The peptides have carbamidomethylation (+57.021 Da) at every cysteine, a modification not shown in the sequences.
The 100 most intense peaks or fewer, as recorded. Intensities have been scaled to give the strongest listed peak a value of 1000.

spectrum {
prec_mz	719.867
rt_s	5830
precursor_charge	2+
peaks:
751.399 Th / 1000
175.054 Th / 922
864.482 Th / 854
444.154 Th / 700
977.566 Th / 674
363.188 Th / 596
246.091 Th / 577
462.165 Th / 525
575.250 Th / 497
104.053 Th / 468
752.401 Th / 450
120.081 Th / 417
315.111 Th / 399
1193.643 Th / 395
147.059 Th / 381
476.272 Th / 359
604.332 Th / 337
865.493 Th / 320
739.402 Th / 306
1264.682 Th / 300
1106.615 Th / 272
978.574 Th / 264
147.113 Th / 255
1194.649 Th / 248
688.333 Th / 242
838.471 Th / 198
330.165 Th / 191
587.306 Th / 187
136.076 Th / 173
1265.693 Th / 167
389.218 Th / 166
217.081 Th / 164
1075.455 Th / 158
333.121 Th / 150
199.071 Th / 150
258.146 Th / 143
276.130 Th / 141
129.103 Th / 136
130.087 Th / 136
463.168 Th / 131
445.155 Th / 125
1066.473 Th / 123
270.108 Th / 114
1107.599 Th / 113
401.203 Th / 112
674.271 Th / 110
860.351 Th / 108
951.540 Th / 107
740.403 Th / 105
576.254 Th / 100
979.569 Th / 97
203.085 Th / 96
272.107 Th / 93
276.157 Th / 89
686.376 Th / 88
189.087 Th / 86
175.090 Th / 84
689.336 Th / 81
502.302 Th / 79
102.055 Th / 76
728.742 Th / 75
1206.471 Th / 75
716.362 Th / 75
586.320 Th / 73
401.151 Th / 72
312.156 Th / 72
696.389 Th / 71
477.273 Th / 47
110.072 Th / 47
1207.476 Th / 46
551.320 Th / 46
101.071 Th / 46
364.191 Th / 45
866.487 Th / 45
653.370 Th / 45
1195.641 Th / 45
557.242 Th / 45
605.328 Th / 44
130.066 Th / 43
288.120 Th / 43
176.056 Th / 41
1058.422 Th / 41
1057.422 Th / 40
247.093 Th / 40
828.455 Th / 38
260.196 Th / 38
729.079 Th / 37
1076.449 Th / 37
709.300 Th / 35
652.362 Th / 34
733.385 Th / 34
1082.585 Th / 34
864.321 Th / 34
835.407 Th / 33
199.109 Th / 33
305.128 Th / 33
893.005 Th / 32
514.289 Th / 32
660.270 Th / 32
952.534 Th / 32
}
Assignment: [Carbamyl]-MASELLFQLSEK (prob. 99%)
Modifications: carbamylation on the N-terminus; Chemical formula: C63H103N15O21S; Bonds covered: 11 of 11; Protein: Zinc finger protein 827 (ZNF827, Q17R98); Protein positions: 731-742; Taxon: Homo sapiens; Measured neutral mass: 1437.719 Da; Order taken from the database: none
Fragment ions: 147.113 y1 +K, 276.157 y2 +E, 363.188 y3 +S, 476.272 y4 +L, 604.332 y5 +Q, 751.399 y6 +F, 864.482 y7 +L, 977.566 y8 +L, 1106.615 y9 +E, 1193.643 y10 +S, 1264.682 y11 +A, 175.054 b1 +[Carbamyl]-M, 246.091 b2 +A, 333.121 b3 +S, 462.165 b4 +E, 575.250 b5 +L, 688.333 b6 +L, 835.407 b7 +F, 129.103 y1-H2O, 130.087 y1-NH3, 258.146 y2-H2O, 586.320 y5-H2O, 587.306 y5-NH3, 733.385 y6-H2O, 315.111 b3-H2O, 444.154 b4-H2O, 557.242 b5-H2O, 147.059 a1, 305.128 a3, 189.087 SE-CO internal, 199.071 SE-H2O internal, 217.081 SE internal, 270.108 ASE-H2O internal, 288.120 ASE internal, 312.156 SEL-H2O internal, 330.165 SEL internal, 389.218 LFQ internal, 401.203 ASEL internal, 502.302 LLFQ internal, 101.071 Q immonium, 102.055 E immonium, 104.053 M immonium, 120.081 F immonium, 176.056 b1+i, 247.093 b2+i, 364.191 y3+i, 445.155 b4-H2O+i, 463.168 b4+i, 477.273 y4+i, 576.254 b5+i, 689.336 b6+i, 752.401 y6+i, 865.493 y7+i, 978.574 y8+i, 979.569 y8+2i, 1194.649 y10+i, 1265.693 y11+i

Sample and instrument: The sample was prepared from Homo sapiens. Conditions of this sample: strain: U2OS; treatment: hydroxyurea; time: 24 h; extract: His10-SUMO-2 conjugate purification (denaturing). Proteolysis was carried out with trypsin. Which fragmentation method? HCD.